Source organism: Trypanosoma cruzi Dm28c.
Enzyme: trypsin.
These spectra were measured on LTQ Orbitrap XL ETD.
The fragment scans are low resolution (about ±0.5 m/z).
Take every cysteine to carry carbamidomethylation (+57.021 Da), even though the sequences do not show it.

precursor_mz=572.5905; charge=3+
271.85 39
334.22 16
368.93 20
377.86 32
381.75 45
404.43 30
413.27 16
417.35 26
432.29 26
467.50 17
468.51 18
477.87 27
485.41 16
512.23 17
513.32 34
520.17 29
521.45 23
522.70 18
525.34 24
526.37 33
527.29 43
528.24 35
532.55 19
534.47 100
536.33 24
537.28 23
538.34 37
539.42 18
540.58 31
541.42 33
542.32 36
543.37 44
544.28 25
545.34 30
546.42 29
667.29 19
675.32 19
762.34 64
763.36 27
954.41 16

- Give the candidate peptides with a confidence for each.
  #1 DRHEESAESDQKER - 0.99

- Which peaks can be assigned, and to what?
  334.22: b5 2+ | 377.86: b6 2+ | 381.75: y6 2+ | 413.27: b7 2+ | 432.29: y3 | 477.87: b8 2+ | 512.23: b9-H2O 2+ | 520.17: b4-H2O | 521.45: b9 2+ | 525.34: y9 2+ | 534.47: y13 3+ | 538.34: b4 | 539.42: b4 isotope | 667.29: b5 | 675.32: y5 | 762.34: y6 | 763.36: y6 isotope | 954.41: b8